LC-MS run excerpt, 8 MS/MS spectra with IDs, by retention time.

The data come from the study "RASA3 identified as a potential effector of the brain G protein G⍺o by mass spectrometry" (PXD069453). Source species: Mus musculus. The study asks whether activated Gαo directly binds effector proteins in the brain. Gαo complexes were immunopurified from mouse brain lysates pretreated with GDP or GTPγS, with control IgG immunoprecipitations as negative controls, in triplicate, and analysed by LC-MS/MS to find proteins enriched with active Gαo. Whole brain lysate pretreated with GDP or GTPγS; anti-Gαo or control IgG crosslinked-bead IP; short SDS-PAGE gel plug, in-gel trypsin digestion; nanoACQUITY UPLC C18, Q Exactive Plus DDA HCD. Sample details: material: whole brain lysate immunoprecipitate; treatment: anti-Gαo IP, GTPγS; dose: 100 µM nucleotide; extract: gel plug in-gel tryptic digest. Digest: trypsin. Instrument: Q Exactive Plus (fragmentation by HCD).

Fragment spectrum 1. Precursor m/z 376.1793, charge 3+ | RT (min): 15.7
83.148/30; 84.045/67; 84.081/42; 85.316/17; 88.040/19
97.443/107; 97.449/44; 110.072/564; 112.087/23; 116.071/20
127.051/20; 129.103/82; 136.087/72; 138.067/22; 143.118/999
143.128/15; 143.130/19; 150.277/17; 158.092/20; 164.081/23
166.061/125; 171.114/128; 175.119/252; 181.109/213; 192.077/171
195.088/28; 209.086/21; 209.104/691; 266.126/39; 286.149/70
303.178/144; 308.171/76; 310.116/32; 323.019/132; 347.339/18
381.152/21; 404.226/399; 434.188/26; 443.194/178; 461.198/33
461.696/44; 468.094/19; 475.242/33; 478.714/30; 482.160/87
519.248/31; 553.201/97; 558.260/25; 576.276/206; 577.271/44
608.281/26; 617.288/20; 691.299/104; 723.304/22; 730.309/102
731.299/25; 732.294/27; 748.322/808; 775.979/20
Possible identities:
#1 AVAHGDGDTQR - 99%
Intensity explained: 79%
Peak labels: 175.119 = y1, 303.178 = y2, 404.226 = y3, 519.248 = y4, 576.276 = y5, 691.299 = y6, 748.322 = y7, 443.194 = y8²⁺, 478.714 = y9²⁺, 171.114 = b2, 608.281 = b7, 723.304 = b8, 158.092 = y1-NH3, 286.149 = y2-NH3, 558.260 = y5-H2O, 730.309 = y7-H2O, 731.299 = y7-NH3, 434.188 = y8-H2O²⁺, 143.118 = a2, 181.109 = AH-CO internal, 195.088 = HG internal, 209.104 = AH internal, 266.126 = AHG internal, 308.171 = VAH internal, 310.116 = HGD internal, 381.152 = AHGD internal, 84.045 = Imm-Q-NH3, 88.040 = Imm-D, 110.072 = Imm-H, 112.087 = Imm-R-NH3

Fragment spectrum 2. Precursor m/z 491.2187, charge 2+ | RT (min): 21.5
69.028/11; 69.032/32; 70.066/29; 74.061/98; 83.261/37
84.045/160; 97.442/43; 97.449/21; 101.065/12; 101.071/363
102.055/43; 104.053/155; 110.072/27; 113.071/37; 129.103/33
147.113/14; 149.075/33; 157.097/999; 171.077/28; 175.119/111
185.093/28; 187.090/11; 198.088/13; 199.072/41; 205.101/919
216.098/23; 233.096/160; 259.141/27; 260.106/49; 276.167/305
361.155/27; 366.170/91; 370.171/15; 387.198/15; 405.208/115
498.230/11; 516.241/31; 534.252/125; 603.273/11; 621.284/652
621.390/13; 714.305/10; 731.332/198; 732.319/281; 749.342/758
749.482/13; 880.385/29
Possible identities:
#1 TMQSEETR - 99%
Intensity explained: 76%
Peak labels: 175.119 = y1, 276.167 = y2, 405.208 = y3, 534.252 = y4, 621.284 = y5, 749.342 = y6, 880.385 = y7, 233.096 = b2, 361.155 = b3, 259.141 = y2-NH3, 387.198 = y3-H2O, 516.241 = y4-H2O, 603.273 = y5-H2O, 731.332 = y6-H2O, 732.319 = y6-NH3, 366.170 = y6-H2O²⁺, 74.061 = a1, 205.101 = a2, 198.088 = QS-H2O internal, 216.098 = QS internal, 260.106 = MQ internal, 84.045 = Imm-E-H2O, 101.071 = Imm-Q, 102.055 = Imm-E, 104.053 = Imm-M

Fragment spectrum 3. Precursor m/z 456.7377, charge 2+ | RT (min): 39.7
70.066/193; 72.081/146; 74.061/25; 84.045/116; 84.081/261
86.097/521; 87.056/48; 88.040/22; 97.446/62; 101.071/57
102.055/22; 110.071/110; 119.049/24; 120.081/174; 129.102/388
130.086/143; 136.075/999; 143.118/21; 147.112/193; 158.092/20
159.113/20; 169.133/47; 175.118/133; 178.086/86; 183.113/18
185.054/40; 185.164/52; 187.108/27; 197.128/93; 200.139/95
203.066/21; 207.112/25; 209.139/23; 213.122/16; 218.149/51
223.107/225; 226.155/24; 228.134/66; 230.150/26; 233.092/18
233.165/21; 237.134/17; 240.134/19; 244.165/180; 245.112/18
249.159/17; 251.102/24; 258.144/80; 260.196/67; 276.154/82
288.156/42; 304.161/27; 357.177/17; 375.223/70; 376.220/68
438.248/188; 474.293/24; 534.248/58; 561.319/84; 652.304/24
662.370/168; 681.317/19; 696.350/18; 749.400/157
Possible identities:
#1 YSTSVVEK - 99%
Intensity explained: 53%
Peak labels: 147.112 = y1, 276.154 = y2, 375.223 = y3, 474.293 = y4, 561.319 = y5, 662.370 = y6, 749.400 = y7, 251.102 = b2, 129.102 = y1-H2O, 130.086 = y1-NH3, 258.144 = y2-H2O, 233.092 = b2-H2O, 223.107 = a2, 288.156 = TSV internal, 72.081 = Imm-V, 74.061 = Imm-T, 84.045 = Imm-E-H2O, 84.081 = Imm-K-NH3, 102.055 = Imm-E, 136.075 = Imm-Y

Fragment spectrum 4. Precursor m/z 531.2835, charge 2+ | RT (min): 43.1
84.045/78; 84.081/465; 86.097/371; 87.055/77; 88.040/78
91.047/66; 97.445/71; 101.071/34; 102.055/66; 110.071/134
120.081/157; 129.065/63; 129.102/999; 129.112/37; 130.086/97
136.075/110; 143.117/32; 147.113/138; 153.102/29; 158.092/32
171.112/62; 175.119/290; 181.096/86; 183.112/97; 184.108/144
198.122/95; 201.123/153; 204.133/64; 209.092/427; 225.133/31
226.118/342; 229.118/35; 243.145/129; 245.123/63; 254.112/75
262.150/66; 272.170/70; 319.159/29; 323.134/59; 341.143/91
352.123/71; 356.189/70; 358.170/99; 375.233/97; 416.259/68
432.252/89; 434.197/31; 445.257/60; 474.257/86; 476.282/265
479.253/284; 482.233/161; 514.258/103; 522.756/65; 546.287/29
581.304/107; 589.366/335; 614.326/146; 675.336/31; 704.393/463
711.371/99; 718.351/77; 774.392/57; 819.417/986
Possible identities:
#1 NKDDLTLSR - 99%
Intensity explained: 50%
Peak labels: 175.119 = y1, 262.150 = y2, 375.233 = y3, 476.282 = y4, 589.366 = y5, 704.393 = y6, 819.417 = y7, 474.257 = y8²⁺, 243.145 = b2, 358.170 = b3, 158.092 = y1-NH3, 245.123 = y2-NH3, 225.133 = b2-H2O, 226.118 = b2-NH3, 341.143 = b3-NH3, 87.055 = a1, 183.112 = LS-H2O internal, 201.123 = LS internal, 229.118 = DL internal, 84.081 = Imm-K-NH3, 86.097 = Imm-L/I, 88.040 = Imm-D, 129.112 = Imm-R

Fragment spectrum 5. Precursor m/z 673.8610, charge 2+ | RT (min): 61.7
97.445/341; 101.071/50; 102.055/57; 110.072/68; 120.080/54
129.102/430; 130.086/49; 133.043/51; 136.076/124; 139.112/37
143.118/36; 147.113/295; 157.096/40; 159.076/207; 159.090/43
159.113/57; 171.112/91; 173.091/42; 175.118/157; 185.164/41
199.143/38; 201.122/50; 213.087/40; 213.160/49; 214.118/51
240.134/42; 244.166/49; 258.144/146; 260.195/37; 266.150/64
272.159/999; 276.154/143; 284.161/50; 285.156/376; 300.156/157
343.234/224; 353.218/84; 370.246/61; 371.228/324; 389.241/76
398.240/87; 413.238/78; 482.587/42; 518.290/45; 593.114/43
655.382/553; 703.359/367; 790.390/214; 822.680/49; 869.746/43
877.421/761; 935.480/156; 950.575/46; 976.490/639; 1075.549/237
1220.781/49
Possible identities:
#1 TGLVVSSPTQETK - 90%
#2 TGLVVSSPTQTEK - 5%
These differ by one swap of neighbours.
Intensity explained: 60%
Peak labels under the best match: 147.113 = y1, 703.359 = y6, 790.390 = y7, 877.421 = y8, 976.490 = y9, 1075.549 = y10, 159.076 = b2, 272.159 = b3, 371.228 = b4, 129.102 = y1-H2O, 130.086 = y1-NH3, 353.218 = b4-H2O, 244.166 = a3, 343.234 = a4, 143.118 = GL-CO internal, 171.112 = GL internal, 185.164 = LV-CO internal, 199.143 = VV internal, 213.160 = LV internal, 101.071 = Imm-Q, 102.055 = Imm-E

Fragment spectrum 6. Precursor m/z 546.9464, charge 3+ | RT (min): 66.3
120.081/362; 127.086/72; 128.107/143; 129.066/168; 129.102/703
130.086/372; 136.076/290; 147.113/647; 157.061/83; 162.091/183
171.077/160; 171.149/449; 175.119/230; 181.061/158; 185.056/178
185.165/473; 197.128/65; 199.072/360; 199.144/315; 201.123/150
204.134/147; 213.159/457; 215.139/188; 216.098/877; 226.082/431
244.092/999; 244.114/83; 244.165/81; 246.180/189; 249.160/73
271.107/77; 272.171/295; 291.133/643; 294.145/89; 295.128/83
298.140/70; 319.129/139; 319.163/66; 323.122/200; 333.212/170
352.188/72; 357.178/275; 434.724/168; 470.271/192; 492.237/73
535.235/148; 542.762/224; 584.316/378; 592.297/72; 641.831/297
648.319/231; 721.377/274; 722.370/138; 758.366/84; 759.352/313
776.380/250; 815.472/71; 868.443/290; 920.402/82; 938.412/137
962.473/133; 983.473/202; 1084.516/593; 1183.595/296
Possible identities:
#1 NEIVVTDFHNHSVK - 99%
Intensity explained: 63%
Peak labels: 147.113 = y1, 246.180 = y2, 333.212 = y3, 470.271 = y4, 584.316 = y5, 721.377 = y6, 868.443 = y7, 434.724 = y7²⁺, 983.473 = y8, 492.237 = y8²⁺, 1084.516 = y9, 542.762 = y9²⁺, 1183.595 = y10, 592.297 = y10²⁺, 641.831 = y11²⁺, 244.092 = b2, 357.178 = b3, 129.102 = y1-H2O, 130.086 = y1-NH3, 352.188 = y6-H2O²⁺, 226.082 = b2-H2O, 216.098 = a2, 171.149 = VV-CO internal, 185.165 = IV-CO internal, 199.144 = VV internal, 201.123 = VT internal, 213.159 = IV internal, 120.081 = Imm-F

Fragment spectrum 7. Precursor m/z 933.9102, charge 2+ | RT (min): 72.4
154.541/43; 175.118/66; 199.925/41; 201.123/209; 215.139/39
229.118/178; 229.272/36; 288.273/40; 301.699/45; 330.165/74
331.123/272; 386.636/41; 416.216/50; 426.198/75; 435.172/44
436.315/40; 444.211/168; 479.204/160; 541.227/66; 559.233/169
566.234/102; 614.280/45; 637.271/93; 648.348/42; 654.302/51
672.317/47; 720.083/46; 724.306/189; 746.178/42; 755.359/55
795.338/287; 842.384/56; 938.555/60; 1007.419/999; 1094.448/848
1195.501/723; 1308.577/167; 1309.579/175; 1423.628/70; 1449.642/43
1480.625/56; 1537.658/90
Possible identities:
#1 DLTGGDLTSPDASASSC(cam)GR - 99%
Intensity explained: 90%
Peak labels: 175.118 = y1, 479.204 = y4, 566.234 = y5, 637.271 = y6, 724.306 = y7, 795.338 = y8, 1007.419 = y10, 1094.448 = y11, 1195.501 = y12, 1308.577 = y13, 1423.628 = y14, 1480.625 = y15, 1537.658 = y16, 229.118 = b2, 330.165 = b3, 444.211 = b5, 559.233 = b6, 672.317 = b7, 426.198 = b5-H2O, 541.227 = b6-H2O, 654.302 = b7-H2O, 755.359 = b8-H2O, 842.384 = b9-H2O, 201.123 = a2, 416.216 = a5, 215.139 = LT internal, 331.123 = TGGD internal, 1309.579 = y13+i

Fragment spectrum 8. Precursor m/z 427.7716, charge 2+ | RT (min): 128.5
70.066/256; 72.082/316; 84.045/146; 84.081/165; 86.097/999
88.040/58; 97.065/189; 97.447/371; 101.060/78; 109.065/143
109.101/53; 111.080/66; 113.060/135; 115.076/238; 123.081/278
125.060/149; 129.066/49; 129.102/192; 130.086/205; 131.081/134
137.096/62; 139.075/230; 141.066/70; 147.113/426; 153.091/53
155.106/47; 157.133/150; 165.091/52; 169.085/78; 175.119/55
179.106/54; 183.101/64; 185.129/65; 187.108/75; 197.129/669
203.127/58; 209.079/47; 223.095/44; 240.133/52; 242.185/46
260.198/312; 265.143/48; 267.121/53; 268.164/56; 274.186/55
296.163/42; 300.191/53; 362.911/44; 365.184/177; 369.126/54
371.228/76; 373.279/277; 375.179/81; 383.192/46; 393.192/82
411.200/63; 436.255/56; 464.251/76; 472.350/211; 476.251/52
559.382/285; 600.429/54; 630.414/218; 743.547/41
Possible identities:
#1 (pyro)-QLASVILK - 99%
Intensity explained: 58%
Peak labels: 147.113 = y1, 260.198 = y2, 373.279 = y3, 472.350 = y4, 559.382 = y5, 630.414 = y6, 296.163 = b3, 383.192 = b4, 129.102 = y1-H2O, 130.086 = y1-NH3, 242.185 = y2-H2O, 365.184 = b4-H2O, 464.251 = b5-H2O, 84.045 = a1, 197.129 = a2, 268.164 = a3, 157.133 = LA-CO internal, 185.129 = LA internal, 187.108 = SV internal, 300.191 = SVI internal, 371.228 = LASV internal, 72.082 = Imm-V, 84.081 = Imm-K-NH3, 86.097 = Imm-L/I